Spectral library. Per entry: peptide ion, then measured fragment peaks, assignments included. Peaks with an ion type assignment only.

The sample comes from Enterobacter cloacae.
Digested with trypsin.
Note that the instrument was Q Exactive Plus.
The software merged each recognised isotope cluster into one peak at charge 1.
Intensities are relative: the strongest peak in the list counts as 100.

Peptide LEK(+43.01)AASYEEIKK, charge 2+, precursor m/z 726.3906
129.103	49	y1-18
130.087	7	y1-17
147.113	18	y1
215.139	35	a2
243.134	33	b2
275.209	21	y2
388.293	10	y3
397.209	10	b3-17
414.235	30	b3
519.776	6	y9^2+
646.375	9	y5
809.450	13	y6
896.473	67	y7
967.512	99	y8
1038.548	100	y9
1192.622	55	y10-17
1209.646	18	y10
1320.669	9	y11-18
Est. probability: 90%